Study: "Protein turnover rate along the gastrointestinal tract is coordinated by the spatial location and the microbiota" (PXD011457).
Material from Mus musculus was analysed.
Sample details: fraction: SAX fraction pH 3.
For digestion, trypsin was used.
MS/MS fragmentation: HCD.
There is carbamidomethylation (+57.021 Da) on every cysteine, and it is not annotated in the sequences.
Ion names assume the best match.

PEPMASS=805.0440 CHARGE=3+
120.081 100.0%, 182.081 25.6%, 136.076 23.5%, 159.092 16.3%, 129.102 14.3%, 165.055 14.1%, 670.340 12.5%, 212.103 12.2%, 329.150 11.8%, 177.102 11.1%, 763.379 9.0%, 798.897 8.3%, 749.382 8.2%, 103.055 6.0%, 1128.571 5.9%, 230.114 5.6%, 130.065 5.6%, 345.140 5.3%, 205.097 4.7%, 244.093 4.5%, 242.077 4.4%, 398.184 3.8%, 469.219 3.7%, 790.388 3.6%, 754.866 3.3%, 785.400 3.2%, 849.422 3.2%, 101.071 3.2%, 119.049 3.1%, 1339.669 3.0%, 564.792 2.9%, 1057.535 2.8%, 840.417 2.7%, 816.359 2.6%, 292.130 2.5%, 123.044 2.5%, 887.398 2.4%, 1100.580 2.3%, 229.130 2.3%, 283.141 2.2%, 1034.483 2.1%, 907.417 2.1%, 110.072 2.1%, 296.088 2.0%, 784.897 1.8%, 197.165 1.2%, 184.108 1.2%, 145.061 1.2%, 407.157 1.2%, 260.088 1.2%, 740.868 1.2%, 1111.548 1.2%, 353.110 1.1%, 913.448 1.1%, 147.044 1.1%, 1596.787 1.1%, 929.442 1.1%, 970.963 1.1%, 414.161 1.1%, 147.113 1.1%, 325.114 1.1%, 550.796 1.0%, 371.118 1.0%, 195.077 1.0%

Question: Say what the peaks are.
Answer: 182.081 y(1)+, 329.150 y(2)+, 1057.535 b(9)+, 1128.571 b(10)+, 564.792 b(10)++, 1339.669 b(12)+, 670.340 b(12)++, 763.379 b(13)++, 1596.787 b(14)+, 798.897 b(14)++, 849.422 b(15)++, 913.448 b(16)++, 970.963 b(17)++, 1111.548 b(10)-NH3+, 754.866 b(13)-NH3++, 790.388 b(14)-NH3++, 840.417 b(15)-H2O++, 1034.483 b(19)-NH3++, 1100.580 a(10)+, 145.061 SG internal, 177.102 GF-CO internal, 184.108 PN-CO internal, 205.097 GF internal, 212.103 PN internal, 230.114 TQ internal, 242.077 DSG-H2O internal, 244.093 QD internal, 260.088 DSG internal, 283.141 APN internal, 292.130 SGF internal, 345.140 TQD internal, 398.184 PNW internal, 407.157 DSGF internal, 469.219 APNW internal, 101.071 immonium Q, 120.081 immonium F, 136.076 immonium Y, 159.092 immonium W

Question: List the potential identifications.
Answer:
1. KLNQNSRSEAPNWATQDSGFY	0.99

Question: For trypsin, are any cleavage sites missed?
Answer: Count: 2. Location: after K1 and R7.

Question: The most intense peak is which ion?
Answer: m/z 120.081 is immonium F: the immonium ion of phenylalanine.

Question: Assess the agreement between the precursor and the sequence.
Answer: Computed m/z 805.0438, giving +0.3 ppm error.

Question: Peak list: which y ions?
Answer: y1 and y2.